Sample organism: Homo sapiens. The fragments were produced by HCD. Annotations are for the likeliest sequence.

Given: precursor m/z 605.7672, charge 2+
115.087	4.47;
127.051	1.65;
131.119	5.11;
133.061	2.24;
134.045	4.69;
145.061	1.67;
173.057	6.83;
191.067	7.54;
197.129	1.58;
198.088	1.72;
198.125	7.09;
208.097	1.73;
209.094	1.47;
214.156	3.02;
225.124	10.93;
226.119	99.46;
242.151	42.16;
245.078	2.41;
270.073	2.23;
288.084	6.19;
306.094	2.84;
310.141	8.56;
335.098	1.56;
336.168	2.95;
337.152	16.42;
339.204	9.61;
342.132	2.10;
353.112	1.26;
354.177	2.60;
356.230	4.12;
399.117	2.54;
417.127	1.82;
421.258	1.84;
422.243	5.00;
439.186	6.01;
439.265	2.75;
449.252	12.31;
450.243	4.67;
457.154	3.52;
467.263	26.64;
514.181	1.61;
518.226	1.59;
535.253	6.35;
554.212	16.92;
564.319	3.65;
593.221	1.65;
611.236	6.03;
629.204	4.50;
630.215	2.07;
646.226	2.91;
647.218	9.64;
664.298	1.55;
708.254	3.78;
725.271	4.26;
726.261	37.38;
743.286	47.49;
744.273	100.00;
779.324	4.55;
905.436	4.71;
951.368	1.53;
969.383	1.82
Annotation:
744.27,y(7)
226.12,int QP
242.15,b(2)
726.26,y(7)-H2O
467.26,b(4)
554.21,int PPDED
449.25,b(4)-H2O
225.12,b(2)-NH3
647.22,y(6)
339.20,b(3)
310.14,int PPD
191.07,y(2)
198.13,int QP-CO
173.06,y(2)-H2O
535.25,int PQPPD
288.08,y(3)-H2O
611.24,int PPDEDG
439.19,int PPDE
905.44,b(8)
134.05,y(1)
629.20,y(6)-H2O
564.32,b(5)
214.16,a(2)
306.09,y(3)
439.27,a(4)
354.18,int QPQ
245.08,int DE
342.13,int PDE
969.38,y(9)
417.13,y(4)-H2O
514.18,int PDEDG
664.30,int PQPPDE
951.37,y(9)-H2O
Hits:
1) IQPQPPDEDGD [very high, 99%]
Precursor error: +4.0 ppm | Explained intensity: 77% | Protein match: Uncharacterized protein KIAA1143 (KIAA1143, Q96AT1) | Species: Homo sapiens | Neutral mass: 1209.520 Da | Order not fixed by the main ion series: I1-Q2, P6-E8